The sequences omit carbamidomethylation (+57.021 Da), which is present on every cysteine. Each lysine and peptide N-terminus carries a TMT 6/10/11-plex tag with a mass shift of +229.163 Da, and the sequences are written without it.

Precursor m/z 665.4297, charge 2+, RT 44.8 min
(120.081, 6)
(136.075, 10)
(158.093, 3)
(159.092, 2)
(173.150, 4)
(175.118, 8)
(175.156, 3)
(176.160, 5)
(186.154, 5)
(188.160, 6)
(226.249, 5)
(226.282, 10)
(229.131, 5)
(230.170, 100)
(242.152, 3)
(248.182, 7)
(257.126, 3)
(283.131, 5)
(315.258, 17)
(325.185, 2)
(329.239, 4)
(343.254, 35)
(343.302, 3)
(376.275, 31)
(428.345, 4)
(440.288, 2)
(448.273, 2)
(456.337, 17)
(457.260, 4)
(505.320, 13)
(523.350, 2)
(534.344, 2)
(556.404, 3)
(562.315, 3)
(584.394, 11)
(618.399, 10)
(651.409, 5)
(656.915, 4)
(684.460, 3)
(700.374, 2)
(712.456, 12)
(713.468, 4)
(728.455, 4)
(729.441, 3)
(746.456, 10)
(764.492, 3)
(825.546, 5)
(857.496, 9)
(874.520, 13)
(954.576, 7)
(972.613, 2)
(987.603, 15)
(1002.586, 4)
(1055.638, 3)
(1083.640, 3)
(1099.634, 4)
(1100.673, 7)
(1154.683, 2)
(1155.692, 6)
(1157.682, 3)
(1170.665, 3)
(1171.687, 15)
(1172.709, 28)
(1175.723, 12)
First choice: LIQQLEK (0.50) / IIQQLEK (0.50)
I/L variants: identical fragment masses.
Precursor neutral mass: 1328.845 Da
Ions assigned for the leading candidate:
230.170 → cleaved tag
343.254 → b1
376.275 → y1
456.337 → b2
315.258 → a1
987.603 → y6
505.320 → y2
874.520 → y5
712.456 → b4
584.394 → b3
746.456 → y4
618.399 → y3
857.496 → y5-NH3
954.576 → b6
825.546 → b5
229.131 → internal QQ-CO
428.345 → a2
656.915 → prec-NH3 2+
728.455 → y4-H2O
556.404 → a3
684.460 → a4
242.152 → internal IQ
729.441 → y4-NH3
257.126 → internal QQ

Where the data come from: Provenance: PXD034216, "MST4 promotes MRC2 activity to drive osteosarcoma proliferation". Taxon: Homo sapiens. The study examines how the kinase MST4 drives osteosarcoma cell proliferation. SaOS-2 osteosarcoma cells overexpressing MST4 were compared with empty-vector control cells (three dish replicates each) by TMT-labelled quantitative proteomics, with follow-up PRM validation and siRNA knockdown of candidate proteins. Sample details: strain: SaOS-2; material: osteosarcoma cells; tmt mix: MST4 overexpression and empty vector control, three replicates each. The proteins underwent trypsin digestion. MS/MS on Orbitrap Fusion, fragmentation by HCD.